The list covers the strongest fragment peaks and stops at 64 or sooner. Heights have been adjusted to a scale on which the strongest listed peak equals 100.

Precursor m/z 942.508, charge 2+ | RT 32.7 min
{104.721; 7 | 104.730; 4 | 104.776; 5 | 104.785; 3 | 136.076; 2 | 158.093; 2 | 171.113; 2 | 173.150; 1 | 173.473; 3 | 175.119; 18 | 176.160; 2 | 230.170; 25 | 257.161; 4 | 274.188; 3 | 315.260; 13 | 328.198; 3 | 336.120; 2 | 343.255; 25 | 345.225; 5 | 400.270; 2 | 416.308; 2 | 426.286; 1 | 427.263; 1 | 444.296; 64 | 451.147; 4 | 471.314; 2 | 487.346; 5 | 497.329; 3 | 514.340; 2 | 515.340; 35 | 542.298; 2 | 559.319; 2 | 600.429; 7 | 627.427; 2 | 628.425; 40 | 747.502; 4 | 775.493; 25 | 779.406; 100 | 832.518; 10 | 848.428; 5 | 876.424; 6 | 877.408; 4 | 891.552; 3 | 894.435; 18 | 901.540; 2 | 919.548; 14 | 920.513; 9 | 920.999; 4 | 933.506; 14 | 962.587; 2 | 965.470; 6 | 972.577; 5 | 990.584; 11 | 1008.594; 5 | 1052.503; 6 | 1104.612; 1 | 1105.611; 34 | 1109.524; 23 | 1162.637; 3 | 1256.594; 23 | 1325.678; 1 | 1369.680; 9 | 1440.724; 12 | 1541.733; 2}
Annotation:
y1 +R 175.119
y2 +V 274.188
y3 +A 345.225
y5 +DV 559.319
y7 +GY 779.406
y8 +N[+0.9840] 894.435
y9 +A 965.470
y10 +S 1052.503
y11 +G 1109.524
y12 +F 1256.594
y13 +L 1369.680
b1 +[+229.1629]-L 343.255
b3 +TA 515.340
b4 +L 628.425
b5 +F 775.493
b6 +G 832.518
b7 +S 919.548
b8 +A 990.584
b9 +N[+0.9840] 1105.611
b10 +G 1162.637
b12 +YD 1440.724
y1-NH3 158.093
y2-NH3 257.161
y3-NH3 328.198
y4-H2O 426.286
y4-NH3 427.263
y5-NH3 542.298
y8-H2O 876.424
y8-NH3 877.408
b3-H2O 497.329
b7-H2O 901.540
b8-H2O 972.577
a1 315.260
a2 416.308
a3 487.346
a4 600.429
a5 747.502
a7 891.552
a8 962.587
precursor-H2O(2+) 933.506
int(VA) 171.113
int(N[+0.9840]GY) 336.120
int(N[+0.9840]GYD) 451.147
imm(Y) 136.076
tag ion 230.170
Suggested sequence: [+229.1629]-LTALFGSAN[+0.9840]GYDVAVR 99%
PTMs: a TMT 6/10/11-plex tag on the N-terminus and deamidation on N9
Chemical formula: C82[13C]4H135N20[15N]O26
Matched intensity: 81%
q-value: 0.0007
Protein: Pherophorin domain-containing protein (CHLRE_17g705500v5, A0A2K3CP83)
Residues: 830-845
Species: Chlamydomonas reinhardtii
Observed mass: 1883.001 Da
Order not fixed by the main ion series: T2-A3

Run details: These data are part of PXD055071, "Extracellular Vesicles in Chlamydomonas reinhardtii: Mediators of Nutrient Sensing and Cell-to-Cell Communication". Organism(s): Chlamydomonas reinhardtii. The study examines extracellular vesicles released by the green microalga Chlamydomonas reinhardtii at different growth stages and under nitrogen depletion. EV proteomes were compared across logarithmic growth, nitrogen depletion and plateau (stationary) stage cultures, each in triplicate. Enzyme: trypsin. MS instrument: Orbitrap Fusion | fragmentation: HCD.